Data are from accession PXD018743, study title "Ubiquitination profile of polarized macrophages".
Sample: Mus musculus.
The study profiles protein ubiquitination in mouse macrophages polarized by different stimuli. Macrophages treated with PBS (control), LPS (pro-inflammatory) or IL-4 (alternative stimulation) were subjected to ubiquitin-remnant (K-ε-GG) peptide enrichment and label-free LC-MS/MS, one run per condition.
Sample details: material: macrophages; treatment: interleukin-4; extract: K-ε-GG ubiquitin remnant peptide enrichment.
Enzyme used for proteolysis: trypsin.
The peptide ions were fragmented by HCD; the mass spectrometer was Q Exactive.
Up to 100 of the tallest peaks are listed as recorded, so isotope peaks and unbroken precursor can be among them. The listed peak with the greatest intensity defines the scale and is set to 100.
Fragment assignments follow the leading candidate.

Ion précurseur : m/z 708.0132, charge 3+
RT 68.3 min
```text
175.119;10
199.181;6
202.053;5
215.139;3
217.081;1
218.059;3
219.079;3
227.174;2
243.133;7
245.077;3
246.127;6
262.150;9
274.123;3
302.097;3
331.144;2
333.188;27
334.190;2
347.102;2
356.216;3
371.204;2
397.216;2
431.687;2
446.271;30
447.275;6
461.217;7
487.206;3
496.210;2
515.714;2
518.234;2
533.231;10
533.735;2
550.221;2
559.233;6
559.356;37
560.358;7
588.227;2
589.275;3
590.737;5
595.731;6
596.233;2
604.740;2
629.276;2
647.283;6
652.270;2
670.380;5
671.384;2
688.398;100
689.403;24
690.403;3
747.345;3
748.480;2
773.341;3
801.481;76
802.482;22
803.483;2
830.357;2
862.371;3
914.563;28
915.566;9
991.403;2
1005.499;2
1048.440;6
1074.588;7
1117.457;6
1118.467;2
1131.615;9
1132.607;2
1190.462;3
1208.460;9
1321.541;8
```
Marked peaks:
ion	m/z
y1	175.12
internal LI-CO	199.18
internal IE-CO	215.14
internal TD	217.08
internal GC(cam)	218.06
b2	219.08
internal LI	227.17
internal IE	243.13
internal DE	245.08
internal C(cam)L-CO	246.13
y2	262.15
internal C(cam)L	274.12
internal DEG	302.10
internal GC(cam)L	331.14
y3	333.19
y3 isotope	334.19
internal EGC(cam)	347.10
internal LIE	356.22
internal K(gg)GA	371.20
b3-CH4SO	397.22
b8^2	431.69
y4	446.27
y4 isotope	447.28
b3	461.22
b9-H2O^2	487.21
b9^2	496.21
b10-H2O^2	515.71
b4	518.23
y5	559.36
y5 isotope	560.36
b5	589.28
b11-H2O^2	595.73
b11-H2O^2 isotope	596.23
b11^2	604.74
b6-NH3	629.28
b12-H2O^2	652.27
y6-H2O	670.38
y6-H2O isotope	671.38
y6	688.40
y6 isotope	689.40
y6 2nd isotope	690.40
b7	747.35
b14-H2O^2	773.34
y7	801.48
y7 isotope	802.48
y7 2nd isotope	803.48
b8	862.37
y8	914.56
y8 isotope	915.57
b9	991.40
b10	1048.44
y9	1074.59
y10	1131.62
b11-H2O	1190.46
b11	1208.46
b12	1321.54
Peptide call: AM(ox)K(gg)GAGTDEGC(cam)LIEILASR [confident, 99%]
PTMs: oxidation on M2, a diglycine remnant of ubiquitin on K3 and carbamidomethylation on C11; Error: -0.8 ppm; Matched intensity: 91%; Observed mass: 2121.018 Da; Order taken from the database: A1-M2, G6-T7